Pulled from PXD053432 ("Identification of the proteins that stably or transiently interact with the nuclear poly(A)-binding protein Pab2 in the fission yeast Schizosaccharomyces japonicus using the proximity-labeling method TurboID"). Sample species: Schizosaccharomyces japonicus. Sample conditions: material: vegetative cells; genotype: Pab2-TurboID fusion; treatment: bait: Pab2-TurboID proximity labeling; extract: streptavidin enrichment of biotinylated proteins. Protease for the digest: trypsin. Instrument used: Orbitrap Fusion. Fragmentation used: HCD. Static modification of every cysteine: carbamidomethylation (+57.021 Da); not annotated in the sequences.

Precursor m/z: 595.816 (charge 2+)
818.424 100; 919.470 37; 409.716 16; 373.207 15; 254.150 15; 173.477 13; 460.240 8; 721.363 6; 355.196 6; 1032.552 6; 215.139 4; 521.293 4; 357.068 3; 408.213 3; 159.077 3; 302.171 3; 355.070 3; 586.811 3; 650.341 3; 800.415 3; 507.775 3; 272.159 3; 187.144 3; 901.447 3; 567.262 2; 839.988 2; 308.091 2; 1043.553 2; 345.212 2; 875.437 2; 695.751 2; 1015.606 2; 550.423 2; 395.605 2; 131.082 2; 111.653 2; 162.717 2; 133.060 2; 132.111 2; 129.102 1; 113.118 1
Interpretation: ASITPAELSSSK [high]
Theoretical neutral mass: 1189.6190 Da
Cleavages seen: 7 of 11
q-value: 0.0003
Organism: Schizosaccharomyces japonicus
Residues whose order the peaks leave open: A1-S2, S9-K12
Fragment assignments: y1-H2O at 129.102, a2 at 131.082, b2 at 159.077, int IT-CO at 187.144, int IT at 215.139, b3-H2O at 254.150, b3 at 272.159, int SIT at 302.171, a4 at 345.212, b4-H2O at 355.196, b4 at 373.207, y4 at 408.213, y8^2 at 409.716, y9^2 at 460.240, y10-H2O^2 at 507.775, y5 at 521.293, precursor-H2O^2 at 586.811, y6 at 650.341, y7 at 721.363, y8-H2O at 800.415, y8 at 818.424, y9-H2O at 901.447, y9 at 919.470, y10 at 1032.552